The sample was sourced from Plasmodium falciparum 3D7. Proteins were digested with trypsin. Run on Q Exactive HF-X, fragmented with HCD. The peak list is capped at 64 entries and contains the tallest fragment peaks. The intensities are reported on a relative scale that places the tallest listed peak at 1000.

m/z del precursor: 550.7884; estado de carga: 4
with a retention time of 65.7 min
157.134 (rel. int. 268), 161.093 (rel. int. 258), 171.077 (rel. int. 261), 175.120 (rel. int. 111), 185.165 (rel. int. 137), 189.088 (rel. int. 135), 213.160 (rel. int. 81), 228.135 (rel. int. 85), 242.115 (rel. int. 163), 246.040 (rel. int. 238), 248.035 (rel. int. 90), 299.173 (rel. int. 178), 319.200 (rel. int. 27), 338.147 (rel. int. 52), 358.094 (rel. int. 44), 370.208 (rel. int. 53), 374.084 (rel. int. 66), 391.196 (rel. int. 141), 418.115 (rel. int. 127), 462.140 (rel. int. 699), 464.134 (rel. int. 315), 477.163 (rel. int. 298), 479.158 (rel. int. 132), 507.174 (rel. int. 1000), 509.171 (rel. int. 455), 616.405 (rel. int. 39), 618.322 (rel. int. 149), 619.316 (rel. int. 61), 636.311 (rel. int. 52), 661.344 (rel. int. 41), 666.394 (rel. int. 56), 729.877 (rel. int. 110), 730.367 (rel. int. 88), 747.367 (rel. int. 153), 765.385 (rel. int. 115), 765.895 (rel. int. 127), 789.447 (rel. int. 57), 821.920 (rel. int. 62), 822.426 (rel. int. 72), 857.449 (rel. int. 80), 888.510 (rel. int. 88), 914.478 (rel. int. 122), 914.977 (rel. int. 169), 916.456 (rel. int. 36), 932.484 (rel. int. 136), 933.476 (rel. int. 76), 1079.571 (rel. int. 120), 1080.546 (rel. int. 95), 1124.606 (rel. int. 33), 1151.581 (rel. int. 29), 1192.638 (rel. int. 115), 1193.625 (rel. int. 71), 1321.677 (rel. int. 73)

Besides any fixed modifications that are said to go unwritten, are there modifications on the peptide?
No, none.

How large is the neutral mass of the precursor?
2199.124 Da, which is the difference m/z − 1.00728 multiplied by 4.

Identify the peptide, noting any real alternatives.
TSAINALAHELFGKENISER
Confidence in the match: high
Other candidates: none in contention

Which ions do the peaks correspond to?
a2+ 161.09, b2-H2O+ 171.08, y1+ 175.12, b2+ 189.09, b3-H2O+ 242.12, int. AIN 299.17, int. AHE 338.15, int. AINA 370.21, y3+ 391.20, y5+ 618.32, y11++ 661.34, y12++ 729.88, y6+ 747.37, y13++ 765.39, y15++ 857.45, y16++ 914.48, y16++ isotope 914.98, y8+ 932.48, y10+ 1192.64, y11+ 1321.68

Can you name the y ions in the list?
y1, y3, y5, y6, y8, y10, y11, y12, y13, y15 and y16.

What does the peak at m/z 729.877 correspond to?
m/z 729.877 is y12++: the last 12 residues (HELFGKENISER), charge 2+.

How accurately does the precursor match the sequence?
The theoretical m/z is 550.7894, which gives an error of -1.8 ppm.

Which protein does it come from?
Replication factor C subunit 2, putative (PF3D7_0218000, O96260), residues 51 to 70.